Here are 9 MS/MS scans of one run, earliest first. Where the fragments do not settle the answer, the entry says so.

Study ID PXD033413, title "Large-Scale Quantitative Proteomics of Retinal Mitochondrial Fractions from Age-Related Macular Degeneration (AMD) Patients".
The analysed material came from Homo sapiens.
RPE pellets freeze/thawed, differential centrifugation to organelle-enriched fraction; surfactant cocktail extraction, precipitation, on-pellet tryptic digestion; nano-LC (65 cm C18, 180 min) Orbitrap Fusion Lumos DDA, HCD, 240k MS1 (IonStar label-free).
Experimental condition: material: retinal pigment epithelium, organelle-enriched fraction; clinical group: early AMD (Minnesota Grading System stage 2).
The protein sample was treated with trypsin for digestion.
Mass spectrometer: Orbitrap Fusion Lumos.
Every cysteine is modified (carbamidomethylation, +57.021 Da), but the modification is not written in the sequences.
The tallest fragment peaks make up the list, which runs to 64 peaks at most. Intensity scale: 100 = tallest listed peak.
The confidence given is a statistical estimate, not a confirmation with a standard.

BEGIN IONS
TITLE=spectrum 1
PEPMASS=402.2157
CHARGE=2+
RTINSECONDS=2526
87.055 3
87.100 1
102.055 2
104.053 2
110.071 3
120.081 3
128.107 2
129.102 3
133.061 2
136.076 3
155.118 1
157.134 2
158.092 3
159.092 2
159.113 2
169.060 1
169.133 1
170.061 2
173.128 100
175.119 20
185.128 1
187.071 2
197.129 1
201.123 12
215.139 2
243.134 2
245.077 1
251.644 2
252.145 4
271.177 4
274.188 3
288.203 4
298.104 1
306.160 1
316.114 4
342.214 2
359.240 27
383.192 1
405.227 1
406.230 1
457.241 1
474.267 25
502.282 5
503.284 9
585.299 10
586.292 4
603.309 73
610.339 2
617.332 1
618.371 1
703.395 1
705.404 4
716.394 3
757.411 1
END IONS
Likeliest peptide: SLEDALR (99%)
Chemical formula: C33H58N10O13 | Monoisotopic mass: 802.4185 Da | Mass error: -2.0 ppm | Explained intensity: 80% | Precursor neutral mass: 802.417 Da
What each peak is: 102.055 = immonium E, 157.134 = internal AL-CO, 158.092 = y(1)-NH3, 173.128 = a(2), 175.119 = y(1), 185.128 = internal AL, 187.071 = internal DA, 201.123 = b(2), 215.139 = internal LE-CO, 243.134 = internal LE, 245.077 = internal ED, 271.177 = y(2)-NH3, 288.203 = y(2), 298.104 = internal EDA-H2O, 316.114 = internal EDA, 342.214 = y(3)-NH3, 359.240 = y(3), 457.241 = y(4)-NH3, 474.267 = y(4), 585.299 = y(5)-H2O, 603.309 = y(5), 716.394 = y(6)

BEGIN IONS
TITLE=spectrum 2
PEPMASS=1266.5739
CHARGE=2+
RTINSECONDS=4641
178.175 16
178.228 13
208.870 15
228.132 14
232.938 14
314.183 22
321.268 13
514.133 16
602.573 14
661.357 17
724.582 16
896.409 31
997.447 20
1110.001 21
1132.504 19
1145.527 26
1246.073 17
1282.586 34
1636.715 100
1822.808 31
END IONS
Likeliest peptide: NKAPSPDWPQEGEVTFENAEMR (90%)
Chemical formula: C109H162N30O38S | Monoisotopic mass: 2531.1387 Da | Mass error: -2.2 ppm | Explained intensity: 61% | Precursor neutral mass: 2531.133 Da
What each peak is: 314.183 = b(3), 896.409 = b(8), 997.447 = y(8), 1110.001 = y(19)++, 1145.527 = y(20)++, 1282.586 = y(11), 1636.715 = y(14), 1822.808 = y(15)

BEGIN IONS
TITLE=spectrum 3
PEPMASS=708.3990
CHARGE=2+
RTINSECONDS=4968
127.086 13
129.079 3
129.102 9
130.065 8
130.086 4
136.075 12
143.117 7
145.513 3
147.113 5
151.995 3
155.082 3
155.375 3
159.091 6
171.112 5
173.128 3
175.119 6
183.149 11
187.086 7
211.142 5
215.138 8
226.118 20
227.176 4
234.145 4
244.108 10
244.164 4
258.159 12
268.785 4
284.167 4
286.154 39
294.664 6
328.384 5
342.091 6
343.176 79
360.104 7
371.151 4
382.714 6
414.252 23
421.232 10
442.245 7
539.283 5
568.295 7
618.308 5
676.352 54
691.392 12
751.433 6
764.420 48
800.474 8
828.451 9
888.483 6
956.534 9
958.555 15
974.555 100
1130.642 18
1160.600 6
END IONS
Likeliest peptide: VWGVPIPVFHHK (99%)
Chemical formula: C71H102N18O13 | Monoisotopic mass: 1414.7874 Da | Mass error: -2.8 ppm | Explained intensity: 61% | Precursor neutral mass: 1414.783 Da
What each peak is: 129.102 = y(1)-H2O, 130.086 = y(1)-NH3, 147.113 = y(1), 159.091 = immonium W, 183.149 = internal PI-CO, 211.142 = internal PI, 244.108 = internal WG, 258.159 = a(2), 284.167 = y(2), 286.154 = b(2), 343.176 = b(3), 382.714 = y(6)++, 414.252 = a(4), 421.232 = y(3), 442.245 = b(4), 568.295 = y(4), 691.392 = internal PIPVFH, 764.420 = y(6), 974.555 = y(8), 1130.642 = y(10)

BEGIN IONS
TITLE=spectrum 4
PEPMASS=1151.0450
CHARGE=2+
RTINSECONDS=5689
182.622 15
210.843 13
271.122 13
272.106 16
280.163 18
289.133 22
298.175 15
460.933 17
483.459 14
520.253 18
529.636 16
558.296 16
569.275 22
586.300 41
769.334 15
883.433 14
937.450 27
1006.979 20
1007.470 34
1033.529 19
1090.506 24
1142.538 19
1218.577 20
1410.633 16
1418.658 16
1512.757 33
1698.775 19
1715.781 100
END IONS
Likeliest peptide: CKPSLPAEAEGAAQELENQMK (90%)
Chemical formula: C95H157N27O35S2 | Monoisotopic mass: 2300.0777 Da | Mass error: -1.0 ppm | Explained intensity: 67% | Precursor neutral mass: 2300.075 Da
What each peak is: 271.122 = b(2)-H2O, 272.106 = b(2)-NH3, 280.163 = internal PSL-H2O, 289.133 = b(2), 298.175 = internal PSL, 520.253 = y(4), 569.275 = b(5)-NH3, 586.300 = b(5), 883.433 = b(8), 937.450 = b(9)-NH3, 1006.979 = y(19)++, 1090.506 = y(9), 1142.538 = p-NH3++, 1218.577 = y(11), 1418.658 = y(13), 1698.775 = y(16)-NH3, 1715.781 = y(16)

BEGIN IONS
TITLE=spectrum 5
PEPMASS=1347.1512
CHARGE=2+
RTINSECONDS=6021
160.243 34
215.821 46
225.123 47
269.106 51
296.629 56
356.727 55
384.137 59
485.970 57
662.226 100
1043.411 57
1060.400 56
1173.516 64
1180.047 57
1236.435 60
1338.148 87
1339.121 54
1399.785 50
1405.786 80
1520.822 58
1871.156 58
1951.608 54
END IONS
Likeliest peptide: MHDYDGNNLLDGLELSTAITHVHK (90%)
Chemical formula: C116H181N33O39S | Monoisotopic mass: 2692.2915 Da | Mass error: -1.4 ppm | Explained intensity: 45% | Precursor neutral mass: 2692.288 Da
What each peak is: 269.106 = b(2), 384.137 = b(3), 662.226 = b(5), 1060.400 = b(9), 1173.516 = b(10), 1338.148 = p-H2O++, 1405.786 = y(13), 1520.822 = y(14)

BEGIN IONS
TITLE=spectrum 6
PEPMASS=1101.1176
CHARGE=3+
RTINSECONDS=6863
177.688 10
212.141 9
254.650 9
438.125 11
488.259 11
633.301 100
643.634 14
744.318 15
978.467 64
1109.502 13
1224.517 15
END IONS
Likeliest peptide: SAGGDGDALCVTEEDLAGDDEDMPTFPCTQK (60%) / something unlisted (40%)
Precursor neutral mass: 3300.331 Da
What each peak is: 633.301 = y(5), 744.318 = b(9), 978.467 = y(8), 1109.502 = y(9), 1224.517 = y(10)

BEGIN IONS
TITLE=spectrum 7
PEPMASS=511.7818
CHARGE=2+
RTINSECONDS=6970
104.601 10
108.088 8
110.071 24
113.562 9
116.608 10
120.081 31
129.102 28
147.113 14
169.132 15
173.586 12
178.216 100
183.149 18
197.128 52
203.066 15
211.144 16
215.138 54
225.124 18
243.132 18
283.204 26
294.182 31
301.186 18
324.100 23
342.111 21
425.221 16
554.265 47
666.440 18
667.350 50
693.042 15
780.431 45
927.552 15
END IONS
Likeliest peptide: EILLEMFK (99%)
Chemical formula: C48H79N9O13S | Monoisotopic mass: 1021.5518 Da | Mass error: -2.7 ppm | Explained intensity: 45% | Precursor neutral mass: 1021.549 Da
What each peak is: 120.081 = immonium F, 129.102 = y(1)-H2O, 147.113 = y(1), 215.138 = a(2), 225.124 = b(2)-H2O, 243.132 = b(2), 294.182 = y(2), 425.221 = y(3), 554.265 = y(4), 667.350 = y(5), 780.431 = y(6)

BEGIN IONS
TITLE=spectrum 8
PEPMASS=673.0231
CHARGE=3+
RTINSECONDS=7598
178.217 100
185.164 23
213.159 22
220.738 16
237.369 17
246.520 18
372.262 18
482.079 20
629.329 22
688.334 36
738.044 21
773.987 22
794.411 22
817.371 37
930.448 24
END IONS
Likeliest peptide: IVEVFGTEVLLENGDINR (60%) / something unlisted (40%)
Precursor neutral mass: 2016.047 Da
What each peak is: 185.164 = a(2), 213.159 = b(2), 688.334 = y(6), 817.371 = y(7), 930.448 = y(8)

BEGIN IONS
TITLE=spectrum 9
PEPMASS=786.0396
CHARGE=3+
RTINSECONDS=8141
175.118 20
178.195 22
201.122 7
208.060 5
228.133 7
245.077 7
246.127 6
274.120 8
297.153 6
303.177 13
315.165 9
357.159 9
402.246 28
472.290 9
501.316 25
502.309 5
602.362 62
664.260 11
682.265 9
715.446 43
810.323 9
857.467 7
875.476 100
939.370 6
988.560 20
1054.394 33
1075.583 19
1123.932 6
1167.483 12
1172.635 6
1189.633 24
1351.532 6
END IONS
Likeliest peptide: MGFCSVQEDINSLCLTVVQR (99%)
Chemical formula: C98H162N28O33S3 | Monoisotopic mass: 2355.1021 Da | Mass error: -2.2 ppm | Explained intensity: 89% | Precursor neutral mass: 2355.097 Da
What each peak is: 175.118 = y(1), 201.122 = internal SL, 228.133 = internal VQ, 245.077 = internal ED, 246.127 = internal LC-CO, 274.120 = internal LC, 297.153 = internal SVQ-H2O, 303.177 = y(2), 315.165 = internal SVQ, 402.246 = y(3), 501.316 = y(4), 602.362 = y(5), 664.260 = b(6)-H2O, 682.265 = b(6), 715.446 = y(6), 810.323 = b(7), 857.467 = y(7)-H2O, 875.476 = y(7), 939.370 = b(8), 988.560 = y(8), 1054.394 = b(9), 1075.583 = y(9), 1167.483 = b(10), 1189.633 = y(10), 1351.532 = b(12)-NH3